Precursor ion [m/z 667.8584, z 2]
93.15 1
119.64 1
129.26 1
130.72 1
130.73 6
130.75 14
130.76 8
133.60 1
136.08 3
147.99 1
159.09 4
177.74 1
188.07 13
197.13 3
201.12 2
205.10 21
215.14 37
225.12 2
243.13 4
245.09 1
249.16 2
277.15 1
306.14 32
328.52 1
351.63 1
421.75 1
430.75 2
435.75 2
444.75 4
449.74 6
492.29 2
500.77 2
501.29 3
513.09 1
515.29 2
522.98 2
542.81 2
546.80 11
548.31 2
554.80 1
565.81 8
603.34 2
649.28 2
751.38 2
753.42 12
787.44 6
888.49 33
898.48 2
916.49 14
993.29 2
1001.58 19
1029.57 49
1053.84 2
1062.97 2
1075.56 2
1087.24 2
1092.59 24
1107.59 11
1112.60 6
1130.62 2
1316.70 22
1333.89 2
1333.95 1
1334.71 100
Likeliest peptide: ELPREKYLTW
ID confidence: 0.99
Alternative assignments: none found
Mods: none; Formula: C63H95N15O17; Calculated monoisotopic mass: 1333.7030 Da; Precursor mass error: -0.6 ppm; Matched intensity: 75%; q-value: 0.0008; Order taken from the database: P3-K6
Peak annotations: precursor = 1334.71, b8 = 1029.57, a2 = 215.14, a7 = 888.49, y2 = 306.14, y8 = 1092.59, y1 = 205.10, a8 = 1001.58, b7 = 916.49, b6 = 753.42, y8²⁺ = 546.80, b9²⁺ = 565.81, b9-H2O = 1112.60, b7-H2O²⁺ = 449.74, internal-PREKYL = 787.44, immonium W = 159.09, b2 = 243.13, immonium Y = 136.08, b7-H2O = 898.48, b9 = 1130.62, b8²⁺ = 515.29, y8-NH3 = 1075.56, internal-YL-CO = 249.16, b2-H2O = 225.12, y9²⁺ = 603.34, internal-YL = 277.15

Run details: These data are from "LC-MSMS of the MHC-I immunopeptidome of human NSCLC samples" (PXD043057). The sample derives from Homo sapiens. Sample details: material: lung tumor tissue; clinical group: non-small cell lung carcinoma; extract: MHC class I immunoprecipitation (W6/32), eluted peptides. Protease treatment was omitted before the peptides were measured. Which instrument? orbitrap.